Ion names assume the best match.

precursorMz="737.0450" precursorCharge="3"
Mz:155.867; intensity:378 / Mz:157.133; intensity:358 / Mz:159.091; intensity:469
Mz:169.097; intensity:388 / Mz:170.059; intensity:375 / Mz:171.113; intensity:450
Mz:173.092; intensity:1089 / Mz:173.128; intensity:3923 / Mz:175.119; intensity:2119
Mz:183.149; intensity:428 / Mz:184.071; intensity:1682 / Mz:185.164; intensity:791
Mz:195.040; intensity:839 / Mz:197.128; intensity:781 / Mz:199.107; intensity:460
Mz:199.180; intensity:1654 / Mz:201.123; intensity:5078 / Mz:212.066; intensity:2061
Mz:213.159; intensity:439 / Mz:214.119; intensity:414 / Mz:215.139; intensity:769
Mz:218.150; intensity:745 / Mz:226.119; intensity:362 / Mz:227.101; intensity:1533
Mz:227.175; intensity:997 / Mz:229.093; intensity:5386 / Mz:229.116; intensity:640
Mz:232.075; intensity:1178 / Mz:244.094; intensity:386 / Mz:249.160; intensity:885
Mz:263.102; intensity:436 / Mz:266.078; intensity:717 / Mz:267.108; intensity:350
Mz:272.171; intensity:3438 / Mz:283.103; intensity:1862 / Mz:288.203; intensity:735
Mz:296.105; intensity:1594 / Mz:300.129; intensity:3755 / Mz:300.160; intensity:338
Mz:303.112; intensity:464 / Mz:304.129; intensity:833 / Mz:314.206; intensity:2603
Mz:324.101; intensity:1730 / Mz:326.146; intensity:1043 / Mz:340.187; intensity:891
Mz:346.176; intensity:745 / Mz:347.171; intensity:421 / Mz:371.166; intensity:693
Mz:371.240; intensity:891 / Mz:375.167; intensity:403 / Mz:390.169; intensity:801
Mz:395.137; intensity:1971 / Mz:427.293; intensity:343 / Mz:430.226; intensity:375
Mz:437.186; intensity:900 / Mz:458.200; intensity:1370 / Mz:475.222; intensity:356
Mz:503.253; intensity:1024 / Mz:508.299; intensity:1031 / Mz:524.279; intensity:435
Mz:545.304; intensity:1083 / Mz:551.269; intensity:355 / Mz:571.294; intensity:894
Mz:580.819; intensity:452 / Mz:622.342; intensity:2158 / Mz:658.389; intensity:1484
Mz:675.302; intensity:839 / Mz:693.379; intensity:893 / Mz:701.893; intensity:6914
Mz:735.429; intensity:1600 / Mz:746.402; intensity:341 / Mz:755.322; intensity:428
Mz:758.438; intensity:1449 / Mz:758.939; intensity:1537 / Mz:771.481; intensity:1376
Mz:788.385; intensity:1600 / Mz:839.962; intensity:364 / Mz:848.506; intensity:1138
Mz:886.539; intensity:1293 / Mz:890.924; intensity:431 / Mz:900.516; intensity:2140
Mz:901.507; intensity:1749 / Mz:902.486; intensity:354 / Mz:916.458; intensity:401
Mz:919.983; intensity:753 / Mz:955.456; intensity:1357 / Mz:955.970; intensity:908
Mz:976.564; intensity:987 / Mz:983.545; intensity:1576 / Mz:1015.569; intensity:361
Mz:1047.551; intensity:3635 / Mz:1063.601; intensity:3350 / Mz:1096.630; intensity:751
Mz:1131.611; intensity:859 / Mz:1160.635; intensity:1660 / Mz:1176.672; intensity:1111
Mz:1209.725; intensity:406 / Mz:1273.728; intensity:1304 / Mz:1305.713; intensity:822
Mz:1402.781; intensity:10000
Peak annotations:
m/z 1402.781: y12
m/z 701.893: y12²⁺
m/z 229.093: b2
m/z 201.123: internal IS
m/z 173.128: internal IS-CO
m/z 300.129: b3
m/z 272.171: y2
m/z 1063.601: y9
m/z 622.342: y5
m/z 175.119: y1
m/z 212.066: b2-NH3
m/z 395.137: internal AC(+57.02)Y
m/z 283.103: b3-NH3
m/z 324.101: internal C(+57.02)Y
m/z 199.180: internal LL-CO
m/z 735.429: y6
m/z 296.105: internal C(+57.02)Y-CO
m/z 758.939: y13²⁺ iso1
m/z 227.101: internal PE
m/z 758.438: y13²⁺
m/z 232.075: internal AC(+57.02)
m/z 848.506: y7
m/z 1176.672: y10
m/z 508.299: y4
m/z 503.253: internal YLPE
m/z 227.175: internal LL
m/z 976.564: y8
m/z 437.186: internal C(+57.02)YL
m/z 693.379: y12-NH3²⁺
m/z 371.240: y3
m/z 340.187: internal LPE
m/z 197.128: internal VP
m/z 919.983: y15²⁺
m/z 371.166: b4
m/z 303.112: internal AAC(+57.02)
m/z 199.107: internal PE-CO
m/z 839.962: y14²⁺
Top candidate: NNAAC(+57.02)YLPEISQLLNHVPR
Confidence: 0.99
Modifications: carbamidomethylation on C5; Elemental formula: C96H153N29O29S; Calculated monoisotopic mass: 2208.1110 Da; Share of listed intensity explained: 59%; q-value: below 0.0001; Protein: AarF domain-containing protein kinase 1 (Adck1, Q9D0L4); Protein positions: 408-426; Protein's organism: Mus musculus; Neutral mass: 2208.113 Da; Stretches of unproven order: P8-E9

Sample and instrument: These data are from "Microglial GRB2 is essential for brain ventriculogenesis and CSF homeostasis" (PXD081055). Organism(s): Mus musculus. The sample: material: whole brain; genotype: microglia-specific Grb2 knockout (Cx3cr1-Cre Grb2 fl/fl); health: hydrocephalus. Digestion protease: trypsin. Instrument: Q Exactive Plus, HCD.